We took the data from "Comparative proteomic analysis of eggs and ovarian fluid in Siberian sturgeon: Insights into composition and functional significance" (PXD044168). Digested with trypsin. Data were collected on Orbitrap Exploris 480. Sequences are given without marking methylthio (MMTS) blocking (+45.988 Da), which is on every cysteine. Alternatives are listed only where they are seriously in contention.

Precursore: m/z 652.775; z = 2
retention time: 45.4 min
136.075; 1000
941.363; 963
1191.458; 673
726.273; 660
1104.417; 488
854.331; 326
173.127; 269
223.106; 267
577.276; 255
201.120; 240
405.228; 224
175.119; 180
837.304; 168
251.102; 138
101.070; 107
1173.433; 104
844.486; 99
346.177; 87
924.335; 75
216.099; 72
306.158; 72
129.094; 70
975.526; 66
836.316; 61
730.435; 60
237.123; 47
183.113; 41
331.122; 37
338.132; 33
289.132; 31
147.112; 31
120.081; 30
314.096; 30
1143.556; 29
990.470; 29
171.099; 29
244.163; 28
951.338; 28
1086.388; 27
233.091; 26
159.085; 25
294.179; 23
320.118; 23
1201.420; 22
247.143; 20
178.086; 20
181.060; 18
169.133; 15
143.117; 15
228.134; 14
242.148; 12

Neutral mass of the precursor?
The expression (m/z − 1.00728) × 2 evaluates to 1303.535 Da.

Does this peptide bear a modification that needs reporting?
The answer is no.

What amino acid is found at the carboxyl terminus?
Arginine (R)

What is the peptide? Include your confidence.
ISYSQCGDVMR, probability 99%

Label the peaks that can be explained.
175.119 -> y1, 306.158 -> y2, 405.228 -> y3, 577.276 -> y5, 726.273 -> y6, 854.331 -> y7, 941.363 -> y8, 1104.417 -> y9, 1191.458 -> y10, 201.120 -> b2, 289.132 -> y2-NH3, 836.316 -> y7-H2O, 837.304 -> y7-NH3, 924.335 -> y8-NH3, 183.113 -> b2-H2O, 346.177 -> b3-H2O, 173.127 -> a2, 216.099 -> int. SQ, 223.106 -> int. SY-CO, 233.091 -> int. SY-H2O, 251.102 -> int. SY, 338.132 -> int. SYS, 101.070 -> immonium Q, 136.075 -> immonium Y

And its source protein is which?
Myosin light polypeptide 6 isoform X1 (MYL6, A0AAD8FT23, Acipenser oxyrinchus), residues 80 to 90.